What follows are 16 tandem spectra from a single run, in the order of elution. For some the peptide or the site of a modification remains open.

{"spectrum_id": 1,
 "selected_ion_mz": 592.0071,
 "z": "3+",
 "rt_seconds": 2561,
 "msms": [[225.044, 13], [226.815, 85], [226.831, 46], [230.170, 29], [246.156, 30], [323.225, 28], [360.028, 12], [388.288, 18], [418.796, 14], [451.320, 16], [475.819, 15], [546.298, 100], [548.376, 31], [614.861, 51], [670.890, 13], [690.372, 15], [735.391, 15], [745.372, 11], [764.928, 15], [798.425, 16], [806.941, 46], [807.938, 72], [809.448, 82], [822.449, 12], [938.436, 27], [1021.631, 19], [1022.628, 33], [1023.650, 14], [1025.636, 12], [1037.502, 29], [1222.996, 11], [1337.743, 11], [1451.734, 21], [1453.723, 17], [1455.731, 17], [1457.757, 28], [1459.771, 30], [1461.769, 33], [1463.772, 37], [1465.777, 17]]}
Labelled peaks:
| m/z | ion |
|---|---|
| 246.156 | y2 |
| 418.796 | b2++ |
| 475.819 | b3++ |
| 546.298 | y5 |
| 614.861 | b5++ |
| 764.928 | b8++ |
| 938.436 | y8 |
| 1037.502 | y9 |
Possible peptides: {"(tmtpro)-K(tmtpro)VNYN(deam)VSNAR": "firm"}

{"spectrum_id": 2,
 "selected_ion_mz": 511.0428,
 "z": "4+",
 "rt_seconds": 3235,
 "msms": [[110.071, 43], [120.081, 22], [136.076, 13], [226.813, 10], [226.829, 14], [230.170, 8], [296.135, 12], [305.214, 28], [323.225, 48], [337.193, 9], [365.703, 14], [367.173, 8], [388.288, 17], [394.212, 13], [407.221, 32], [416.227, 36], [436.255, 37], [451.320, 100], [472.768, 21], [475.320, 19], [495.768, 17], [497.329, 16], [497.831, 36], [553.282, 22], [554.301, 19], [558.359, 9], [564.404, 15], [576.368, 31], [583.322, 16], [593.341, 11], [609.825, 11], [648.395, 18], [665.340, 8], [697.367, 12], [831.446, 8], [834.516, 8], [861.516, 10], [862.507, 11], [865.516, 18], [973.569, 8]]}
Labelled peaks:
| m/z | ion |
|---|---|
| 110.071 | imm H |
| 136.076 | imm Y |
| 296.135 | b3 |
| 305.214 | whole tag |
| 365.703 | b7++ |
| 367.173 | b4 |
| 407.221 | b8-H2O++ |
| 416.227 | b8++ |
| 451.320 | y1 |
| 472.768 | b9++ |
| 554.301 | b10++ |
| 564.404 | y2 |
| 593.341 | b6 |
| 831.446 | b8 |
Possible peptides: {"TGHALLHTLYQQNLK(tmtpro)": "firm"}

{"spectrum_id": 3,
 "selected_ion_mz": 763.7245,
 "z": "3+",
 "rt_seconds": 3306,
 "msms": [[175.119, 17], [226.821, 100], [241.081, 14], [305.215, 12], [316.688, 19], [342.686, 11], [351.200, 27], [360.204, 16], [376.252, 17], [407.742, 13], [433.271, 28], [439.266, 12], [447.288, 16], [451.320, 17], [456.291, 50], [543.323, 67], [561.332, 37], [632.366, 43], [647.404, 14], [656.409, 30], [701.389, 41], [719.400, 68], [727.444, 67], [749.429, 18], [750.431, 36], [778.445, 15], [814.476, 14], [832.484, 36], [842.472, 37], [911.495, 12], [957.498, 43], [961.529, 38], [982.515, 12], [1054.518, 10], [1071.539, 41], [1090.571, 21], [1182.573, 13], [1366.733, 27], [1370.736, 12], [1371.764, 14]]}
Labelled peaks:
| m/z | ion |
|---|---|
| 175.119 | y1 |
| 305.215 | whole tag |
| 433.271 | b1 |
| 439.266 | y4-NH3 |
| 456.291 | y4 |
| 543.323 | y5 |
| 561.332 | b2 |
| 632.366 | b3 |
| 656.409 | y6 |
| 701.389 | b4-H2O |
| 719.400 | b4 |
| 727.444 | y7 |
| 814.476 | b5-H2O |
| 832.484 | b5 |
| 842.472 | y8 |
| 957.498 | y9 |
| 961.529 | b6 |
| 1054.518 | y10-NH3 |
| 1071.539 | y10 |
| 1090.571 | b7 |
| 1182.573 | y11-NH3 |
Possible peptides: {"(tmtpro)-QQASLEEQNN(deam)DALSPAIR": "firm"}

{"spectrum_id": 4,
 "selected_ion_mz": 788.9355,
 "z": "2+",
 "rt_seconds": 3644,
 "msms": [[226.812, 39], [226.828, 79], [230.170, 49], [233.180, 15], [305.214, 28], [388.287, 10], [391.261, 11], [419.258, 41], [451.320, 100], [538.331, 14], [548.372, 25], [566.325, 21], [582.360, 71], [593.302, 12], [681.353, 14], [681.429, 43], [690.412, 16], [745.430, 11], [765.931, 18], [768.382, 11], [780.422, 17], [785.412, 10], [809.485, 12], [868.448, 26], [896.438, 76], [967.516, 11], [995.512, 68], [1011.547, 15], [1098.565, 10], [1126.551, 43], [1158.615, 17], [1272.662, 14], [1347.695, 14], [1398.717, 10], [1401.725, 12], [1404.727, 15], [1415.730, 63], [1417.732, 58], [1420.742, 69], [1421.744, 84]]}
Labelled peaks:
| m/z | ion |
|---|---|
| 305.214 | whole tag |
| 391.261 | a1 |
| 419.258 | b1 |
| 451.320 | y1 |
| 538.331 | a2 |
| 566.325 | b2 |
| 582.360 | y2 |
| 681.353 | b3 |
| 681.429 | y3 |
| 768.382 | b4 |
| 780.422 | precursor-NH3++ |
| 809.485 | y4 |
| 868.448 | a5 |
| 896.438 | b5 |
| 967.516 | a6 |
| 995.512 | b6 |
| 1011.547 | y6 |
| 1126.551 | b7 |
| 1158.615 | y7 |
Possible peptides: {"(tmtpro)-NFS(fo)SQVMK(tmtpro)": "good"}

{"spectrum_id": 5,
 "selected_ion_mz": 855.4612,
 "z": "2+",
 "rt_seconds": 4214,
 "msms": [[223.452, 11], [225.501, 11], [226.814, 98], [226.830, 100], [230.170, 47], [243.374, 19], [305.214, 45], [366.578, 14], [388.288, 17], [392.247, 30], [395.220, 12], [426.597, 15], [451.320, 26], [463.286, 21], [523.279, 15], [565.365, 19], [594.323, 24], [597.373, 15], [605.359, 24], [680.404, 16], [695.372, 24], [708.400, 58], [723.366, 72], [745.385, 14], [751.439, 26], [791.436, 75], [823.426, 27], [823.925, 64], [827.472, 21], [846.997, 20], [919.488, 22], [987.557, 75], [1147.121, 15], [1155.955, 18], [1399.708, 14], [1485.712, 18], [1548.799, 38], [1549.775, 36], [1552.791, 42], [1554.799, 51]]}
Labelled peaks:
| m/z | ion |
|---|---|
| 305.214 | whole tag |
| 392.247 | b1 |
| 451.320 | y1 |
| 463.286 | b2 |
| 594.323 | b3 |
| 605.359 | y3 |
| 695.372 | a4 |
| 723.366 | b4 |
| 791.436 | y4 |
| 919.488 | b6 |
| 987.557 | y6 |
Possible peptides: {"(tmtpro)-SAMEPVWN(-nh3)GK(tmtpro)": "fair"}

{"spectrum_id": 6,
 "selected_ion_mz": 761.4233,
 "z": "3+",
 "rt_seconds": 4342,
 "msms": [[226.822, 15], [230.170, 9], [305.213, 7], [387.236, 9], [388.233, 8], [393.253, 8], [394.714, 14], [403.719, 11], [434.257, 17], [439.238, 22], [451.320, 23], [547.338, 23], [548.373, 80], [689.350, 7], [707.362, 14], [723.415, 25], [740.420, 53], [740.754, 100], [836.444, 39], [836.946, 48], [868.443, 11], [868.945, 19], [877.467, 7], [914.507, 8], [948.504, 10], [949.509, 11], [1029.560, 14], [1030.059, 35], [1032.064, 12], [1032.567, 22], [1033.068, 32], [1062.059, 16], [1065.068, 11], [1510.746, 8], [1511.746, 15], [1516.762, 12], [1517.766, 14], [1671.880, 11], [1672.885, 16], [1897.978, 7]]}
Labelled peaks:
| m/z | ion |
|---|---|
| 305.213 | whole tag |
| 451.320 | y1 |
| 689.350 | b5-H2O |
| 707.362 | b5 |
| 877.467 | b7 |
| 948.504 | b8 |
| 949.509 | b8 13C |
Possible peptides: {"(tmtpro)-GSGNSVAALLGNSN(deam)GNLK(tmtpro)": "speculative", "(tmtpro)-GSGNSVAALLGN(deam)SNGNLK(tmtpro)": "speculative", "(tmtpro)-GSGNSVAALLGNSNGN(deam)LK(tmtpro)": "speculative"}
The peaks do not settle the modification site.

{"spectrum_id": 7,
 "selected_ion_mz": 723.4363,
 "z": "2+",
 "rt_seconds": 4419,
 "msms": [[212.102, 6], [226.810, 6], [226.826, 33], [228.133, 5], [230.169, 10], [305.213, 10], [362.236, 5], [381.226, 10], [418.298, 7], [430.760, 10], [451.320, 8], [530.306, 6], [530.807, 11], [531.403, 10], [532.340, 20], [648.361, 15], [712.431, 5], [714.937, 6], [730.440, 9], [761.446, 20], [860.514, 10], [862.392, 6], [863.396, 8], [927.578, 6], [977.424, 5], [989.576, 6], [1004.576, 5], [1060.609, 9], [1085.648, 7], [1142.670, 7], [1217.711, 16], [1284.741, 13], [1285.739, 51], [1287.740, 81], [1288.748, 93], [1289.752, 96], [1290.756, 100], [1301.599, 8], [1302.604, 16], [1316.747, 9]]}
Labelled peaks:
| m/z | ion |
|---|---|
| 305.213 | whole tag |
| 362.236 | b1 |
| 648.361 | b5 |
| 714.937 | precursor-NH3++ |
| 761.446 | b6 |
| 860.514 | b7 |
Possible peptides: {"(tmtpro)-GGTGALVQALVR": "tentative"}

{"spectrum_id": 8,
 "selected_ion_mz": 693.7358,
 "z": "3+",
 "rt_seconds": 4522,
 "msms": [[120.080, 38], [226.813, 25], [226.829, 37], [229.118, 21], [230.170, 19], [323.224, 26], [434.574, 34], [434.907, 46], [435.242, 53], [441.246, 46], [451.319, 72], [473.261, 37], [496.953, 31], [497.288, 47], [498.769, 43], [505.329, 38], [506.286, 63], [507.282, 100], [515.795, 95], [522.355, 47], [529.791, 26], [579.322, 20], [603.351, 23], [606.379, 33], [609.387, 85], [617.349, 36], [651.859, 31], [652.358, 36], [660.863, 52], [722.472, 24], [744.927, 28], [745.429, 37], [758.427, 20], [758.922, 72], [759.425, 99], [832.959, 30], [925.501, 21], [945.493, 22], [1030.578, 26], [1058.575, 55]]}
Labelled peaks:
| m/z | ion |
|---|---|
| 451.319 | y1 |
| 505.329 | b2 |
| 522.355 | y2 |
| 606.379 | b3 |
| 609.387 | y3 |
| 722.472 | y4 |
| 945.493 | b6 |
| 1030.578 | a7 |
| 1058.575 | b7 |
Possible peptides: {"(tmtpro)-SLTND(-h2o)QIVEALSAK(tmtpro)": "fair"}

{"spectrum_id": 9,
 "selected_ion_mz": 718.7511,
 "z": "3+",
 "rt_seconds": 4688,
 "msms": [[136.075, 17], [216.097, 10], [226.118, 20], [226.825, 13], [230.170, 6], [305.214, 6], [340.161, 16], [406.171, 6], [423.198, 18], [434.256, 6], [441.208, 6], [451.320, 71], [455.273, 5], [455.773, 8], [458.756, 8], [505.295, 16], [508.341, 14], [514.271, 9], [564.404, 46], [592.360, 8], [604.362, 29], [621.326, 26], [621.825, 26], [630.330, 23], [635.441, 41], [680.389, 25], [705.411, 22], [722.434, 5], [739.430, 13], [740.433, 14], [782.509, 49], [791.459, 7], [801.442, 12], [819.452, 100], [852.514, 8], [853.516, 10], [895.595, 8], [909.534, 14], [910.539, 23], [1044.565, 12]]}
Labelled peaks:
| m/z | ion |
|---|---|
| 216.097 | internal TN |
| 226.118 | internal PQ |
| 305.214 | whole tag |
| 340.161 | internal NPQ |
| 434.256 | b1 |
| 441.208 | internal TNPQ |
| 451.320 | y1 |
| 505.295 | b2 |
| 564.404 | y2 |
| 604.362 | b3 |
| 635.441 | y3 |
| 705.411 | b4 |
| 782.509 | y4 |
| 791.459 | a5 |
| 801.442 | b5-H2O |
| 819.452 | b5 |
| 895.595 | y5 |
| 1044.565 | b7 |
Possible peptides: {"(tmtpro)-Q(deam)AVTNPQNTLFAIK(tmtpro)": "firm"}

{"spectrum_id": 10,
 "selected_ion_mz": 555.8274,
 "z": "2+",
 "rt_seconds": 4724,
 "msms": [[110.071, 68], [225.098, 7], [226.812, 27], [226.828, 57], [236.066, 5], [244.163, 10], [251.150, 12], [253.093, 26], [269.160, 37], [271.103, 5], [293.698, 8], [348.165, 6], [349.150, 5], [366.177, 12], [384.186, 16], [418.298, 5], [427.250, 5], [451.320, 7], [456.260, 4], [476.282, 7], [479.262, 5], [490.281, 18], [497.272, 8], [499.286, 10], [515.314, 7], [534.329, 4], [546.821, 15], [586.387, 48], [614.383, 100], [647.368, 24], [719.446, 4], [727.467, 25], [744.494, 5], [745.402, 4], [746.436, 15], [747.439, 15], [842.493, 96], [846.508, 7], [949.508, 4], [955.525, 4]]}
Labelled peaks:
| m/z | ion |
|---|---|
| 110.071 | imm H |
| 225.098 | internal DH-CO |
| 251.150 | y2-H2O |
| 253.093 | internal DH |
| 269.160 | y2 |
| 366.177 | y3-H2O |
| 384.186 | y3 |
| 479.262 | y4-H2O |
| 490.281 | b6++ |
| 497.272 | y4 |
| 515.314 | b2 |
| 546.821 | precursor-H2O++ |
| 586.387 | a3 |
| 614.383 | b3 |
| 727.467 | b4 |
| 842.493 | b5 |
Possible peptides: {"(tmtpro)-D(-h2o)IVIDHL": "good"}

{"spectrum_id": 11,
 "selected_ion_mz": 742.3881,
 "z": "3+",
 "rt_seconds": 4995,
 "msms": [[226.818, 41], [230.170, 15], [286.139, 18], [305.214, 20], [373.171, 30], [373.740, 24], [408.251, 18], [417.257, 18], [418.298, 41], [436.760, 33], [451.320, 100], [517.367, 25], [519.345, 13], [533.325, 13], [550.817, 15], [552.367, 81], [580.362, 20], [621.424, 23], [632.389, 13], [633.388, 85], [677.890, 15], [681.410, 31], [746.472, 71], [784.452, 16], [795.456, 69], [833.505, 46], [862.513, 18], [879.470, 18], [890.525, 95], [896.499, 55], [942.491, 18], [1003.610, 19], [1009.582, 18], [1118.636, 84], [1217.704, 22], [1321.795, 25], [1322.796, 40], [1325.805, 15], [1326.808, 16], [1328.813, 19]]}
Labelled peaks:
| m/z | ion |
|---|---|
| 305.214 | whole tag |
| 418.298 | b1 |
| 451.320 | y1 |
| 517.367 | b2 |
| 580.362 | y2 |
| 784.452 | y4 |
| 795.456 | b4 |
| 942.491 | b5 |
Possible peptides: {"(tmtpro)-LVYDM(ox)YSTFGFEK(tmtpro) as its M+1 isotope": "firm"}

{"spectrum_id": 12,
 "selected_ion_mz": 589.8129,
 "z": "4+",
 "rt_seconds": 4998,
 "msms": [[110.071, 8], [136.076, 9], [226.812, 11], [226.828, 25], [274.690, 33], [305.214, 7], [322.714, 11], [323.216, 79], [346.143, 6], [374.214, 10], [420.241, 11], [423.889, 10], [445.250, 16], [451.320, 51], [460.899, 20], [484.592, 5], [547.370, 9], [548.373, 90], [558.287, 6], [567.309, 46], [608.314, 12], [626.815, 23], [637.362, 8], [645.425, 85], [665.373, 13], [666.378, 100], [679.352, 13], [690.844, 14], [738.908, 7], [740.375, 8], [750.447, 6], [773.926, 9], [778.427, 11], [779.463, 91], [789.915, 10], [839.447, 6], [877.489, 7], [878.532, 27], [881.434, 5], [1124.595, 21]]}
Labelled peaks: none made
Possible peptides: unassigned

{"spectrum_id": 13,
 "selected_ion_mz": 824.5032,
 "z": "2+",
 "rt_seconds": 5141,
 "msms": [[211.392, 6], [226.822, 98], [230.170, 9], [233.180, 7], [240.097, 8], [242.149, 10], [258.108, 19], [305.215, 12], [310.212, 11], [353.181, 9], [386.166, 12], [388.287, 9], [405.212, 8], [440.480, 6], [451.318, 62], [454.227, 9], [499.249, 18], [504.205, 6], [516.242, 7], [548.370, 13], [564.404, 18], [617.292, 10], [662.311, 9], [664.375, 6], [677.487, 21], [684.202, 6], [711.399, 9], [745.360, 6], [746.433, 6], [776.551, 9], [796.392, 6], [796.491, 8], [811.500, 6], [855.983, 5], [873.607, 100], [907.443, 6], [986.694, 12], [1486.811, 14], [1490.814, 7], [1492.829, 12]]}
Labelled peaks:
| m/z | ion |
|---|---|
| 240.097 | b3-H2O |
| 242.149 | internal QI |
| 258.108 | b3 |
| 305.215 | whole tag |
| 310.212 | internal IPV |
| 386.166 | b4 |
| 405.212 | internal QIY |
| 451.318 | y1 |
| 499.249 | b5 |
| 564.404 | y2 |
| 662.311 | b6 |
| 677.487 | y3 |
| 776.551 | y4 |
| 873.607 | y5 |
| 986.694 | y6 |
Possible peptides: {"GAEQIYIPVLIK(tmtpro)": "firm"}

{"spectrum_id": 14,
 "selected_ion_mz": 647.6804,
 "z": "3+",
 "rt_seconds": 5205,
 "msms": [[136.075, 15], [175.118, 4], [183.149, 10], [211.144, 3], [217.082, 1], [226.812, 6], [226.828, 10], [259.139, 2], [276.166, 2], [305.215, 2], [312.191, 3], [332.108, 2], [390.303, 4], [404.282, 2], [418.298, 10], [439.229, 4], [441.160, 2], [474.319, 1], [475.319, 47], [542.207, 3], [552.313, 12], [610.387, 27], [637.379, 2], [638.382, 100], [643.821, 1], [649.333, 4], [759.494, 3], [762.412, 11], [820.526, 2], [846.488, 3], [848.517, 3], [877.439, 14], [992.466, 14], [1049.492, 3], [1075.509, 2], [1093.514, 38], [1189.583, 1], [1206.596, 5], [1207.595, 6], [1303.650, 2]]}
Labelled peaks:
| m/z | ion |
|---|---|
| 136.075 | imm Y |
| 175.118 | y1 |
| 183.149 | internal PI-CO |
| 211.144 | internal PI |
| 217.082 | internal TD |
| 259.139 | y2-NH3 |
| 276.166 | y2 |
| 305.215 | whole tag |
| 312.191 | internal PIT |
| 332.108 | internal TDD |
| 390.303 | a1 |
| 418.298 | b1 |
| 439.229 | y3 |
| 441.160 | internal DDLD(-h2o) |
| 475.319 | b2 |
| 552.313 | y4 |
| 610.387 | a3 |
| 638.382 | b3 |
| 643.821 | y11-NH3++ |
| 649.333 | y5 |
| 762.412 | y6 |
| 820.526 | a5 |
| 848.517 | b5 |
| 877.439 | y7 |
| 992.466 | y8 |
| 1075.509 | y9-H2O |
| 1093.514 | y9 |
| 1206.596 | y10 |
| 1207.595 | y10 13C |
| 1303.650 | y11 |
Possible peptides: {"(tmtpro)-LGYPITDDLD(-h2o)IYTR": "good"}

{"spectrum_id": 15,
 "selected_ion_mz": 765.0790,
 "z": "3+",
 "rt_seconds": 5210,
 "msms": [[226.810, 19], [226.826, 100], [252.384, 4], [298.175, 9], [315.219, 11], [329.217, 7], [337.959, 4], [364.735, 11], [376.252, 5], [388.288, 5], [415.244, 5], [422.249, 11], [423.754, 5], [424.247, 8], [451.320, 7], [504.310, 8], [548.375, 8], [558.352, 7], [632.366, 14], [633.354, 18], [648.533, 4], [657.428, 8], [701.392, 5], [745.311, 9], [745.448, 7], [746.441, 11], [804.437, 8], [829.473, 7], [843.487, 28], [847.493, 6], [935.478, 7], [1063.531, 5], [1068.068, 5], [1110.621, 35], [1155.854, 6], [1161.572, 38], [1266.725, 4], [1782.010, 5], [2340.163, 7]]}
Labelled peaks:
| m/z | ion |
|---|---|
| 376.252 | b1 |
| 504.310 | b2 |
| 632.366 | y6 |
| 633.354 | b3 |
| 746.441 | b4 |
| 804.437 | y8 |
| 829.473 | b5-H2O |
| 847.493 | b5 |
| 935.478 | y9 |
| 1161.572 | y11 |
Possible peptides: {"(tmtpro)-AQQ(deam)LTLTAPEMTALVGGMR": "good"}

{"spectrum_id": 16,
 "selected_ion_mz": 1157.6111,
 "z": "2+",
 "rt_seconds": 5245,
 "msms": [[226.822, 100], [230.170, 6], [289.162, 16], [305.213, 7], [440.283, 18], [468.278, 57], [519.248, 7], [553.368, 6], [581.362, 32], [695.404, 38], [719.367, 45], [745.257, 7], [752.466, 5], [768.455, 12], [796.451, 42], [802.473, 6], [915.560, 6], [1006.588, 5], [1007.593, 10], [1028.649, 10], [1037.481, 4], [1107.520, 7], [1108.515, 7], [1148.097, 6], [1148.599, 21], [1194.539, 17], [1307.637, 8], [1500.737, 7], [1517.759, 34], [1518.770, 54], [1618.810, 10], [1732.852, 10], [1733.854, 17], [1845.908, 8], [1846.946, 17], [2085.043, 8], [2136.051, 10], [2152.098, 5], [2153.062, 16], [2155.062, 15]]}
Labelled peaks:
| m/z | ion |
|---|---|
| 289.162 | y2 |
| 305.213 | whole tag |
| 440.283 | a1 |
| 468.278 | b1 |
| 519.248 | y4 |
| 553.368 | a2 |
| 581.362 | b2 |
| 695.404 | b3 |
| 719.367 | y6 |
| 768.455 | a4 |
| 796.451 | b4 |
| 1006.588 | b6 |
| 1007.593 | b6 13C |
| 1148.097 | precursor-H2O++ |
| 1148.599 | precursor-NH3++ |
| 1194.539 | y11 |
| 1500.737 | y14-NH3 |
| 1517.759 | y14 |
| 1518.770 | y14 13C |
| 1618.810 | y15 |
| 1732.852 | y16 |
| 1733.854 | y16 13C |
Possible peptides: {"(tmtpro)-YLNTPIISAAMDTVTENR as its M+1 isotope": "firm"}

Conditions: Digestion enzyme: trypsin. Instrument for these spectra: Orbitrap Fusion Lumos.